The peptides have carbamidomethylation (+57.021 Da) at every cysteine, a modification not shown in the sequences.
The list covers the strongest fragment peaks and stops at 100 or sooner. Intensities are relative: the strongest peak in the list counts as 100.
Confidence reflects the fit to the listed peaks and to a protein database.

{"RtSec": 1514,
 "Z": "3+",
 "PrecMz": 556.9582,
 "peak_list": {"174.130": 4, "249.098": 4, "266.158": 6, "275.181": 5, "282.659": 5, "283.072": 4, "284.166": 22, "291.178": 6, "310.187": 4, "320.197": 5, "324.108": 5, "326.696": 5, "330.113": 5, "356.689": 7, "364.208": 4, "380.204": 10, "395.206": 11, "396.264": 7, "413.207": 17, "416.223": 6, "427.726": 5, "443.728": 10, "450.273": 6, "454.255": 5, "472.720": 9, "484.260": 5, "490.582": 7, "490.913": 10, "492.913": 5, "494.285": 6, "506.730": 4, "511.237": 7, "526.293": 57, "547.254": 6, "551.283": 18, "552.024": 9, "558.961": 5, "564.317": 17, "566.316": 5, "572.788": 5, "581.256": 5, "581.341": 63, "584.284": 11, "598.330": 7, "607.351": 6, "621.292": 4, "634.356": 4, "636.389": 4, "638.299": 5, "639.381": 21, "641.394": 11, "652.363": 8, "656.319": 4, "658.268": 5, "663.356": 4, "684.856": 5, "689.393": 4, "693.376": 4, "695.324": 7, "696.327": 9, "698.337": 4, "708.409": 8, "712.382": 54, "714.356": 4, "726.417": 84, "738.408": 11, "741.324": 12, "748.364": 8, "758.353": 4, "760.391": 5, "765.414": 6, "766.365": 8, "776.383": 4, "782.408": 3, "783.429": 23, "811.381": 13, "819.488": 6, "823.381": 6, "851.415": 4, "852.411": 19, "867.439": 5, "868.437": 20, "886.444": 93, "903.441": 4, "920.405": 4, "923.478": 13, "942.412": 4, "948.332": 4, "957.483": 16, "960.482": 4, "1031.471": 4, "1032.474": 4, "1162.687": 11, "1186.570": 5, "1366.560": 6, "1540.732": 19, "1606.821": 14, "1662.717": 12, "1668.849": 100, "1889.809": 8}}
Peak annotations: 1668.849 [prec], 886.444 [b9], 726.417 [y6], 526.293 [y4], 783.429 [y7], 551.283 [prec-NH3^3+], 413.207 [y3], 395.206 [y3-H2O], 708.409 [y6-H2O], 765.414 [y7-H2O], 867.439 [y8-NH3], 782.408 [y15-H2O^2+]
Possible identities:
#1 SGENGNILTGVTIHEK 85%
Modifications: none
Chemical formula: C70H117N21O26
Calculated monoisotopic mass: 1667.8479 Da
Precursor error: +2.9 ppm
Bond coverage: 4 of 15
Measured neutral mass: 1667.853 Da

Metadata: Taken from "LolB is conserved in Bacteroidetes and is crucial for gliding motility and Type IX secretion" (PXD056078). The biological material was derived from Flavobacterium johnsoniae. The peptides result from digestion with trypsin. Measurements were performed with timsTOF Pro as the instrument.